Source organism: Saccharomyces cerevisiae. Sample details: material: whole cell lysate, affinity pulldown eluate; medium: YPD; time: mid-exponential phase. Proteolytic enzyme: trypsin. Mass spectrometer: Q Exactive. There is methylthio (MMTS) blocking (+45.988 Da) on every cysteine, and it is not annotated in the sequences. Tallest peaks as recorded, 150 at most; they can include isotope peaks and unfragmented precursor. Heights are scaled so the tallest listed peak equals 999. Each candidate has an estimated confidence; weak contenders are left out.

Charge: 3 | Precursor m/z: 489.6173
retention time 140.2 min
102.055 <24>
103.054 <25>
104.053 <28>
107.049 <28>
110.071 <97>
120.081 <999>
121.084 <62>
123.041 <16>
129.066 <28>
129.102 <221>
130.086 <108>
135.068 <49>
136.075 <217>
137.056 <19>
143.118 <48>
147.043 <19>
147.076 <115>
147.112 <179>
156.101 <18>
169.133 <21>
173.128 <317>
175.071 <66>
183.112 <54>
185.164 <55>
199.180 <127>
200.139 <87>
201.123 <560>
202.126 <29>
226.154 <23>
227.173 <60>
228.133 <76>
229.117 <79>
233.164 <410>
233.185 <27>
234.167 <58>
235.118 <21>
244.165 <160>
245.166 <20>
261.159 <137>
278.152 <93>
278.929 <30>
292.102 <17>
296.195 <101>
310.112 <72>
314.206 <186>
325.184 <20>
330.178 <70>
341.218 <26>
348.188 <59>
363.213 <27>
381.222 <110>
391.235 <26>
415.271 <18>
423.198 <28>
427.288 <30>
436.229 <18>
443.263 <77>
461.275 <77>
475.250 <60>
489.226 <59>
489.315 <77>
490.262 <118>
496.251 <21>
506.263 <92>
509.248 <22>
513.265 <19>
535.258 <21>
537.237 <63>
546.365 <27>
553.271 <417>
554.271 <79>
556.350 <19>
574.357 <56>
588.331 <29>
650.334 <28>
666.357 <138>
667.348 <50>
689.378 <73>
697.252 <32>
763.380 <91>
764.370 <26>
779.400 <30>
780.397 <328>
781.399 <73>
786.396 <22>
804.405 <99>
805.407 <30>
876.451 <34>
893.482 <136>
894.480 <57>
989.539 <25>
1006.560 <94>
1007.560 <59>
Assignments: 110.071 = imm. H | 120.081 = imm. F | 121.084 = imm. F+i | 129.102 = y(1)-H2O | 130.086 = y(1)-NH3 | 147.112 = y(1) | 173.128 = int LS-CO | 183.112 = int LS-H2O | 199.180 = int LL-CO | 200.139 = int IN-CO | 201.123 = int LS | 202.126 = int LS+i | 226.154 = y(2)-H2O | 227.173 = int LL | 228.133 = int IN | 233.164 = a(2) | 234.167 = a(2)+i | 235.118 = int HP | 244.165 = y(2) | 245.166 = y(2)+i | 261.159 = b(2) | 296.195 = int LSL-H2O | 310.112 = int GDH | 314.206 = int LSL | 330.178 = b(3)-H2O | 341.218 = int LIN | 348.188 = b(3) | 363.213 = y(3)-H2O | 381.222 = y(3) | 423.198 = int IGDH | 427.288 = int LSLL | 443.263 = b(4)-H2O | 461.275 = b(4) | 496.251 = y(4) | 535.258 = y(5)-H2O | 546.365 = a(5) | 553.271 = y(5) | 554.271 = y(5)+i | 556.350 = b(5)-H2O | 574.357 = b(5) | 666.357 = y(6) | 780.397 = y(7) | 781.399 = y(7)+i | 876.451 = y(8)-NH3 | 893.482 = y(8) | 894.480 = y(8)+i | 989.539 = y(9)-NH3 | 1006.560 = y(9) | 1007.560 = y(9)+i
Proposed peptides:
  FLSLLINIGDHPK, probability 0.99
Modified residues: none; Bond coverage: 11 of 12; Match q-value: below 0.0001; Residues whose order the peaks leave open: F1-L2